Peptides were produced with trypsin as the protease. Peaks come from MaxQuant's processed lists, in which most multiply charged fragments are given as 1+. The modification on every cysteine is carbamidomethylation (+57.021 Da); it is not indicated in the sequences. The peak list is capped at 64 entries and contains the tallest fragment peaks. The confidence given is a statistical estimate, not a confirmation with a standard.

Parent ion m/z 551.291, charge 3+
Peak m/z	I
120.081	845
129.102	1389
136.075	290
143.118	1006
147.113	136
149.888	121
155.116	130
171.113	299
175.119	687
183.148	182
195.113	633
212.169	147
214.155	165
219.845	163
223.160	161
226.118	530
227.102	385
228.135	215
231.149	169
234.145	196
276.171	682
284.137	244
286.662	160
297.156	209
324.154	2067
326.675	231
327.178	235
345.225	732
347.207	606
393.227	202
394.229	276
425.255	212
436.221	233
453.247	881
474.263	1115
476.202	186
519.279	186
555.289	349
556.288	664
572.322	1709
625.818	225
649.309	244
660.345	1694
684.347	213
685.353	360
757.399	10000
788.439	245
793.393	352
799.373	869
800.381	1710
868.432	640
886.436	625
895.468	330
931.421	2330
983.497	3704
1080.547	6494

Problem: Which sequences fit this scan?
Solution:
* FKAPQPPEPWEGIR - high

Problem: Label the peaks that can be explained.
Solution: [(120.081, "imm. F"), (143.118, "GI-CO internal"), (171.113, "GI internal"), (175.119, "y1"), (195.113, "PP internal"), (226.118, "PQ internal"), (227.102, "PE internal"), (276.171, "b2"), (284.137, "PW internal"), (286.662, "b5^2+"), (297.156, "APQ internal"), (324.154, "PPE internal"), (326.675, "b6-NH3^2+"), (345.225, "y3"), (347.207, "b3"), (474.263, "y4"), (555.289, "b5-NH3"), (572.322, "b5"), (660.345, "y5"), (757.399, "y6"), (868.432, "y7-H2O"), (886.436, "y7"), (895.468, "b8"), (983.497, "y8"), (1080.547, "y9")]

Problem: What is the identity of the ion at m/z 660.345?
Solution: Assignment for m/z 660.345: y5, i.e. the last 5 residues (WEGIR), charge 1+.

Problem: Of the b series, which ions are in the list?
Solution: b2, b3, b5 and b8.

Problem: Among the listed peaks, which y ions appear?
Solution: y1, y3, y4, y5, y6, y7, y8 and y9.